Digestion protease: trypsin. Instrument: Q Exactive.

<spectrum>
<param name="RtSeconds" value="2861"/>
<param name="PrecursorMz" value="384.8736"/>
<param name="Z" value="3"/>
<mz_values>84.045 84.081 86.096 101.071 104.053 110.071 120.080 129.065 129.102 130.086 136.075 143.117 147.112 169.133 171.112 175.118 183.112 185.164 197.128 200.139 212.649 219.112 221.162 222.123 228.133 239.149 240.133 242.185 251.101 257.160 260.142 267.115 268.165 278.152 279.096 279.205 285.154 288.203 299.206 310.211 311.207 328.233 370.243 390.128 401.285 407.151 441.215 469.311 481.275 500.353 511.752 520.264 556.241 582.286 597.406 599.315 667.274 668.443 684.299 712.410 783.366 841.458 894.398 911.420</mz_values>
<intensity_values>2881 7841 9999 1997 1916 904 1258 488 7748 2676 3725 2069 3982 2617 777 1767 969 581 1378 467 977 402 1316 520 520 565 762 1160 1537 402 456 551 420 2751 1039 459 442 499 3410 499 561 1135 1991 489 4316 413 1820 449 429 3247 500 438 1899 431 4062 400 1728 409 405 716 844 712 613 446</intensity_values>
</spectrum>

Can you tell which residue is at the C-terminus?
Lysine (K)

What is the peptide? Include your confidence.
LKQVQDYMK
Match confidence: 99%

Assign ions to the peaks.
y(1) 147.112, y(2) 278.152, y(3) 441.215, y(4) 556.241, y(5) 684.299, y(6) 783.366, y(7) 911.420, y(8)²⁺ 520.264, b(2) 242.185, b(3) 370.243, b(4) 469.311, y(1)-H2O 129.102, y(1)-NH3 130.086, y(2)-H2O 260.142, y(5)-NH3 667.274, y(7)-NH3 894.398, y(8)-NH3²⁺ 511.752, int. QDY 407.151, Q-NH3 immonium 84.045, K-NH3 immonium 84.081, L/I immonium 86.096, Q immonium 101.071, M immonium 104.053, Y immonium 136.075
Probable co-eluting peptide: VAPVLIR, charge 2, m/z 384.26; its peaks: b(2) 171.112, y(1) 175.118, b(3) 268.165, y(2) 288.203, y(3) 401.285, y(4) 500.353, y(5) 597.406, y(6) 668.443